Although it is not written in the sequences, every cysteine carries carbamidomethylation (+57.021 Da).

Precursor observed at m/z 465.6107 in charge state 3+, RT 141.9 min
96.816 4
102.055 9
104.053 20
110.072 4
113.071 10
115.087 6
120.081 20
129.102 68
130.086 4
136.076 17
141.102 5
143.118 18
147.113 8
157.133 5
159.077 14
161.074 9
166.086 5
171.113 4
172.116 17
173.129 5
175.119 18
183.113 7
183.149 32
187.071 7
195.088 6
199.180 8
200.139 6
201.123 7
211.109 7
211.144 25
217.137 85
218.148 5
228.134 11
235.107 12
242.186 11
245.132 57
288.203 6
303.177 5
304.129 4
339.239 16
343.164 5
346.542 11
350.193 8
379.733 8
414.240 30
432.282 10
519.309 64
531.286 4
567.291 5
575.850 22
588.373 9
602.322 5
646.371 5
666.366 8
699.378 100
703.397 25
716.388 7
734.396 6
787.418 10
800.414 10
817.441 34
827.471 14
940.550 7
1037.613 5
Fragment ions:
  102.055 imm. E
  104.053 imm. M
  159.077 internal GE-CO
  175.119 y1
  183.149 internal IP-CO
  187.071 internal GE
  211.144 internal IP
  217.137 a2
  242.186 internal LK
  245.132 b2
  303.177 y2
  339.239 internal PLK
  346.542 y9+++
  350.193 y6++
  414.240 y7++
  519.309 y9++
  575.850 y10++
  602.322 y5
  699.378 y6
  827.471 y7
  940.550 y8
  1037.613 y9
Call: MLIPLKPGELQR (firm)
Mods: none
Formula: C63H111N17O16S
Backbone bonds with an ion: 8 of 11

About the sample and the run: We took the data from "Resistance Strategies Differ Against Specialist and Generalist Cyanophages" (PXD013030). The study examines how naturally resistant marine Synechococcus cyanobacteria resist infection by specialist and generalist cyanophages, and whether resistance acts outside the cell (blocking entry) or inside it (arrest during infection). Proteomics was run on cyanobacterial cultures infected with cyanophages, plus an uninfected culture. Experimental condition: organism: Synechococcus; treatment: uninfected. Proteins were cut into peptides with trypsin. Fragmentation: HCD; instrument: Q Exactive.